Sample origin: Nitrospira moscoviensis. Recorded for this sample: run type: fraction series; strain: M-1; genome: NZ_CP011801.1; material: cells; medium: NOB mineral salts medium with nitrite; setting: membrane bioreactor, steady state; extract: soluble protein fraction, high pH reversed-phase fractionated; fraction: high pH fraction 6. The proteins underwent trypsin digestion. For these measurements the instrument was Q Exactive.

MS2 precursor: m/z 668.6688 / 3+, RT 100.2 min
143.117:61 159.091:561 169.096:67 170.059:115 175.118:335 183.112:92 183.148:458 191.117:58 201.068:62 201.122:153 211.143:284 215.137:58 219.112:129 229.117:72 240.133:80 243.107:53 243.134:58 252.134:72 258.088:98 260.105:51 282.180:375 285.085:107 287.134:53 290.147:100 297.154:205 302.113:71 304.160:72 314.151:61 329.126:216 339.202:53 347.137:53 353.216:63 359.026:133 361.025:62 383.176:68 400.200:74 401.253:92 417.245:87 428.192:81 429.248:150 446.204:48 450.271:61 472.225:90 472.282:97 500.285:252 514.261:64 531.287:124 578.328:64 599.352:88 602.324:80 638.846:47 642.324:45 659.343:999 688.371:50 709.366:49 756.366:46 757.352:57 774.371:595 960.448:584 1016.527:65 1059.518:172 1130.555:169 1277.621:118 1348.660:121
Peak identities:
175.118 y1
304.160 y2
417.245 y3
531.287 y4
602.324 y5
659.343 y6
774.371 y7
960.448 y8
1059.518 y9
1130.555 y10
1277.621 y11
1348.660 y12
260.105 b3
347.137 b4
446.204 b5
287.134 y2-NH3
514.261 y4-NH3
642.324 y6-NH3
756.366 y7-H2O
757.352 y7-NH3
329.126 b4-H2O
428.192 b5-H2O
709.366 b8-H2O
183.148 internal PI-CO
191.117 internal AF-CO
211.143 internal PI
215.137 internal IE-CO
219.112 internal AF
243.107 internal GAN
243.134 internal IE
282.180 internal PIA
290.147 internal AFA
302.113 internal WD
429.248 internal PIAF
500.285 internal PIAFA
599.352 internal PIAFAV
159.091 immonium W
Proposed sequence: AGMSVPIAFAVWDGANIER (near certain, 99%)
Formula: C90H138N24O26S
Theoretical neutral mass: 2002.9935 Da
Error: -4.4 ppm
Backbone bonds with an ion: 15 of 18
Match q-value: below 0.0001
Stretches of unproven order: A1-M3, P6-I7